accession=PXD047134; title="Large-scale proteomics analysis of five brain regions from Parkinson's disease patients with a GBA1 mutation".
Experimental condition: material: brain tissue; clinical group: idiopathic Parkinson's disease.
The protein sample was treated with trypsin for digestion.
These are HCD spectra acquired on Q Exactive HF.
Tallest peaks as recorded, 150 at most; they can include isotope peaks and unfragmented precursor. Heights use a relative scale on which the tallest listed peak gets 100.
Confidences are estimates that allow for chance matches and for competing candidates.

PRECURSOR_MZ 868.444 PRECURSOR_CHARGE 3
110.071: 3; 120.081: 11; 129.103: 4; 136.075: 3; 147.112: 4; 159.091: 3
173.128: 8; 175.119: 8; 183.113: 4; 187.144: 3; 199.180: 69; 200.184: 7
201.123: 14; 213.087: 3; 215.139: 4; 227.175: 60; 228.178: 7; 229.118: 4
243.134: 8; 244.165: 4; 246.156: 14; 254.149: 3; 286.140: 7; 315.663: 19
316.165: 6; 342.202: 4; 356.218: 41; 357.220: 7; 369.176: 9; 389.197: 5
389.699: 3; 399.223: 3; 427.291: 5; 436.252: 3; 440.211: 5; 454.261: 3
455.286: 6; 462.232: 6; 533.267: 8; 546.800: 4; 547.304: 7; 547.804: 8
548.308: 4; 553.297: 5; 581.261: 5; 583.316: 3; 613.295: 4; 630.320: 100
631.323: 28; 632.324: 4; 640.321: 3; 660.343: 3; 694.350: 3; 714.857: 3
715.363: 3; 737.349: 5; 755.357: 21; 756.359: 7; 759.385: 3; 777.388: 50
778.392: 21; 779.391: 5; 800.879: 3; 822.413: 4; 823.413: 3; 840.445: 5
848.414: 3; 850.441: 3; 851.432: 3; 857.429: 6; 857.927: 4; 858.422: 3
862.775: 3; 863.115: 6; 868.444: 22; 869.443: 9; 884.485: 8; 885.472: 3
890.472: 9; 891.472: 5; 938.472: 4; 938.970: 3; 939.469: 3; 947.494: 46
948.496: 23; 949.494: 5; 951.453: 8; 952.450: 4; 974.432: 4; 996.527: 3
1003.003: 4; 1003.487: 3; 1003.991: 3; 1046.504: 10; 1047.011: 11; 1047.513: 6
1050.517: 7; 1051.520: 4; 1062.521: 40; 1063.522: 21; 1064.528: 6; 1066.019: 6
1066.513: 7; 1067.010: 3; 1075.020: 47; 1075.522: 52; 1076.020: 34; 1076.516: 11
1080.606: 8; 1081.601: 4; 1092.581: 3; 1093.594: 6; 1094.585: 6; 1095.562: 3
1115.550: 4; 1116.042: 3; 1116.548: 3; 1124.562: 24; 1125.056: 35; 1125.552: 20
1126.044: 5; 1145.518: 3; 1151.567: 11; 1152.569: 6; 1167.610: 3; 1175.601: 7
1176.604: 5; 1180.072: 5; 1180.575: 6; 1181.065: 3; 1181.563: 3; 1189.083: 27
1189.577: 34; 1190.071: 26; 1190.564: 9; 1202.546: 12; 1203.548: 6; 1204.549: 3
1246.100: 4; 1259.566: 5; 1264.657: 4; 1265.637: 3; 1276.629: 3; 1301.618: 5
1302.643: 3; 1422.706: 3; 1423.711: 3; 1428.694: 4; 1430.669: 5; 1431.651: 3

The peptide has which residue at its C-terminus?
Arginine, i.e. R.

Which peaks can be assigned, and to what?
175.119  y1
246.156  y2
462.232  y4
533.267  y5
630.320  y6
315.663  y6++
777.388  y7
389.197  y7++
890.472  y8
947.494  y9
1062.521  y10
1175.601  y11
938.472  y17++
1003.003  y18++
1046.504  y19++
1075.020  y20++
1124.562  y21++
1189.083  y22++
227.175  b2
356.218  b3
455.286  b4
884.485  b8
1080.606  b10
714.857  b13++
857.429  b16++
613.295  y6-NH3
759.385  y7-H2O
1066.019  y20-H2O++
1115.550  y21-H2O++
1180.072  y22-H2O++
848.414  b16-H2O++
199.180  a2
427.291  a4
862.775  prec-NH3+++
868.444  prec+++
187.144  int. TL-CO
215.139  int. TL
229.118  int. EV
243.134  int. LE
286.140  int. EVG
316.165  int. FPA
342.202  int. LEV
399.223  int. LEVG
120.081  immonium F
200.184  a2 isotope
228.178  b2 isotope
357.220  b3 isotope
389.699  y7++ isotope
631.323  y6 isotope
632.324  y6 2nd isotope
715.363  b13++ isotope
778.392  y7 isotope
779.391  y7 2nd isotope
857.927  b16++ isotope
858.422  b16++ 2nd isotope
863.115  prec-NH3+++ isotope
891.472  y8 isotope
938.970  y17++ isotope
939.469  y17++ 2nd isotope
948.496  y9 isotope
949.494  y9 2nd isotope
1047.011  y19++ isotope
1047.513  y19++ 2nd isotope
1063.522  y10 isotope
1064.528  y10 2nd isotope
1066.513  y20-H2O++ isotope
1067.010  y20-H2O++ 2nd isotope
1075.522  y20++ isotope
1076.020  y20++ 2nd isotope
1076.516  y20++ 3rd isotope
1081.601  b10 isotope
1116.042  y21-H2O++ isotope
1116.548  y21-H2O++ 2nd isotope
1125.056  y21++ isotope
1125.552  y21++ 2nd isotope
1126.044  y21++ 3rd isotope
1176.604  y11 isotope
1180.575  y22-H2O++ isotope
1189.577  y22++ isotope
1190.071  y22++ 2nd isotope
1190.564  y22++ 3rd isotope

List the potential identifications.
* LLEVGSERPVSC[Carbamidomethyl]TLDGLFPASEAR 99%
Looks chimeric with: SILGTLTVEQIYQDR [z=2] - b2 201.123, y5 694.350, y6 822.413, y7 951.453, y8 1050.517, y9 1151.567, y10 1264.657